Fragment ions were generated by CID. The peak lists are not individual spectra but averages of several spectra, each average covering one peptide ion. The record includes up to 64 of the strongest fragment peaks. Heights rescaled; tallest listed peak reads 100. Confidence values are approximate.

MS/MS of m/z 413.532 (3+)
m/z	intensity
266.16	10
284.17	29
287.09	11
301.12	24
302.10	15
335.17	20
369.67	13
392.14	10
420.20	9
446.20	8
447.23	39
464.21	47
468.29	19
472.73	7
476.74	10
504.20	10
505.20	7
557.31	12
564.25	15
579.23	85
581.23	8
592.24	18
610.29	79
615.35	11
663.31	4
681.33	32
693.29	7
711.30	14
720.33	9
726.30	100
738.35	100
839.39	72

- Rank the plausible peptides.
  1. GDNLTGAYYHK (near certain, 99%)

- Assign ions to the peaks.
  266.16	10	y2-H2O
284.17	29	y2
287.09	11	b3
301.12	24	internal-YH
302.10	15	?
335.17	20	?
369.67	13	y6²⁺
392.14	10	?
420.20	9	y7²⁺
446.20	8	?
447.23	39	y3
464.21	47	?
468.29	19	?
472.73	7	?
476.74	10	y8²⁺
504.20	10	?
505.20	7	?
557.31	12	?
564.25	15	?
579.23	85	?
581.23	8	?
592.24	18	?
610.29	79	y4
615.35	11	?
663.31	4	?
681.33	32	y5
693.29	7	?
711.30	14	?
720.33	9	?
726.30	100	?
738.35	100	y6
839.39	72	y7

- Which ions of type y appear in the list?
  y2, y3, y4, y5, y6, y7 and y8.

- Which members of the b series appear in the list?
  b3.